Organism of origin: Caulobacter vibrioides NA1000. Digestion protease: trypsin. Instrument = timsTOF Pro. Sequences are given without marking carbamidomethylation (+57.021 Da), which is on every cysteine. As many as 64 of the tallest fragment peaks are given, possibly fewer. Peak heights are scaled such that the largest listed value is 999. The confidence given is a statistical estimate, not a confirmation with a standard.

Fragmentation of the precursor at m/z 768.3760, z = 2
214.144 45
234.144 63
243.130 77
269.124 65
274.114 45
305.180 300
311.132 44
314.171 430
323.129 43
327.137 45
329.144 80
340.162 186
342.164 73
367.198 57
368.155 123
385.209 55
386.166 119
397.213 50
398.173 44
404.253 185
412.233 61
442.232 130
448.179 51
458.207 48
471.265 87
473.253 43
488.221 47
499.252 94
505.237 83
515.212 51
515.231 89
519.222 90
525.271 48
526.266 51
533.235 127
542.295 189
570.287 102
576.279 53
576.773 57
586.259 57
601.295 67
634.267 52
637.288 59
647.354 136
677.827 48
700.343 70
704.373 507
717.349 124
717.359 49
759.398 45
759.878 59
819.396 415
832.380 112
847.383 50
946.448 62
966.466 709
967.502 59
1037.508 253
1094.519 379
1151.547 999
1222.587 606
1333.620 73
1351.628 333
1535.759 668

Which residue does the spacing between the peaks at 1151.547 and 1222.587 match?
The spacing of 71.040 matches alanine (A), whose residue mass is 71.037.

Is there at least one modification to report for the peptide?
No modifications to list.

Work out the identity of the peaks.
y(2) +SK (234.144), y(3) +A (305.180), y(4) +V (404.253), y(6) +GW (647.354), y(7) +G (704.373), y(8) +D (819.396), y(9) +F (966.466), y(10) +A (1037.508), y(11) +G (1094.519), y(12) +G (1151.547), y(12)++ (576.279), y(13) +A (1222.587), y(14) +E (1351.628), b(3) +ALE (314.171), b(4) +A (385.209), b(5) +G (442.232), b(6) +G (499.252), b(7) +A (570.287), b(8) +F (717.359), b(9) +D (832.380), y(14)-H2O (1333.620), b(4)-H2O (367.198), a(7) (542.295), p-NH3++ (759.878), p (1535.759)

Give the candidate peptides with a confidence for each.
ALEAGGAFDGGWVASK
Match confidence: 99%

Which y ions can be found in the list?
y2, y3, y4, y6, y7, y8, y9, y10, y11, y12, y13 and y14.

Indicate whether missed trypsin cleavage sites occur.
None.

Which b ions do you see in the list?
b3, b4, b5, b6, b7, b8 and b9.

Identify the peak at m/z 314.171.
The identity of the m/z 314.171 peak is b(3): the first 3 residues (ALE), charge 1+.